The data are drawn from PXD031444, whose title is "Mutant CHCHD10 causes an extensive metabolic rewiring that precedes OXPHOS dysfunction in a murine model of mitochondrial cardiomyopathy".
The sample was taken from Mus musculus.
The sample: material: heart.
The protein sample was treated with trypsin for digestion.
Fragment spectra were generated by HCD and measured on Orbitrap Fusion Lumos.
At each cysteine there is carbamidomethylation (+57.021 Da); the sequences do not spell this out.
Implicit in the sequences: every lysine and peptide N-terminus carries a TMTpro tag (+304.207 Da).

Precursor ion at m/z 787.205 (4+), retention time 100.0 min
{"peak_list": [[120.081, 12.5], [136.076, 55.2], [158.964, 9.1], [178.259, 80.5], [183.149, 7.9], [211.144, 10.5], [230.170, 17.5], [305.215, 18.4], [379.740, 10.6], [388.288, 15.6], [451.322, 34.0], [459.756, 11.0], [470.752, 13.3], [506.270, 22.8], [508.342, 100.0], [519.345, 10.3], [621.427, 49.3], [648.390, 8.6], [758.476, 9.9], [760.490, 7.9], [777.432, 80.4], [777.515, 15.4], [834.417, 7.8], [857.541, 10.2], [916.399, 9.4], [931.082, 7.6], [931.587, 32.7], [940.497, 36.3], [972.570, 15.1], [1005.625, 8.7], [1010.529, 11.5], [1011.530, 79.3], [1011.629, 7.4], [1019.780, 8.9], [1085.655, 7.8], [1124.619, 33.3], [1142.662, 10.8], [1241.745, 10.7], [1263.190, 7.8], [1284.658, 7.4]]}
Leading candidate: TIEEYAICPDLKVDLGVLGK
Assignment confidence: 0.99
PTMs: only the fixed ones
Calculated mass: 3144.7926 Da
Source protein: Phosphoglucomutase-1 (Pgm1, Q9D0F9)
Taxon: Mus musculus
Neutral mass: 3144.791 Da
Explained peaks:
* 136.076 = immonium Y
* 305.215 = tag ion
* 451.322 = y1
* 508.342 = y2
* 519.345 = b2
* 621.427 = y3
* 648.390 = b3
* 758.476 = int(PDLK)
* 760.490 = y5-NH3
* 777.432 = b4
* 777.515 = y5
* 857.541 = int(PDLKV)
* 931.587 = y12 2+
* 940.497 = b5
* 972.570 = int(PDLKVD)
* 1005.625 = y7
* 1011.530 = b6
* 1124.619 = b7
* 1263.190 = b17 2+
* 1284.658 = b8